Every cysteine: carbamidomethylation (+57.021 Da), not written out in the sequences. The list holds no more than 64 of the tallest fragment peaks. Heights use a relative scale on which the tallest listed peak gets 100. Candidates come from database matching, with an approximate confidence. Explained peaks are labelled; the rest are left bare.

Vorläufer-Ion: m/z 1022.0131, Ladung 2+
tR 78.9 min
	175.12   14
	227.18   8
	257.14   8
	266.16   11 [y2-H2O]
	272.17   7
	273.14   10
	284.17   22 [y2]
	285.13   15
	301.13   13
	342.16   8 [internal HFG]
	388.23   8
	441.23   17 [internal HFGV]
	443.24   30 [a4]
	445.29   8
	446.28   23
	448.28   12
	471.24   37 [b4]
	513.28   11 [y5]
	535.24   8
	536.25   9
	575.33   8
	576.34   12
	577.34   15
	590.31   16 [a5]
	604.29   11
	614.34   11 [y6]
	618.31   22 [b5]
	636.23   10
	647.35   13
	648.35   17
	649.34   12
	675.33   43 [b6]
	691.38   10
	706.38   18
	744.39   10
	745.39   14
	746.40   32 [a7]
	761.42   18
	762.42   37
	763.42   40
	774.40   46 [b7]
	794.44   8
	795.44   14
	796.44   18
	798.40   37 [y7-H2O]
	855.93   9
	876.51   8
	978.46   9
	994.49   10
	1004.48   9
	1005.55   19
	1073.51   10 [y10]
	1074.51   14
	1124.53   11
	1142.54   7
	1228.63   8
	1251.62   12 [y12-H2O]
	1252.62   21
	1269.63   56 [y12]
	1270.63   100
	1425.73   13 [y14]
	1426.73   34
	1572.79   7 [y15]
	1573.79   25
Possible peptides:
* VAYHFGVPVGAEW[+15.9949]TGTAHK	very weak
Neutral mass: 2042.012 Da

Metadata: The sample derives from Bombyx mori. Sample conditions: material: whole animal; time: egg, freshly laid (white); stage: egg. The protease here was trypsin. Run on Orbitrap Exploris 480, fragmented with HCD.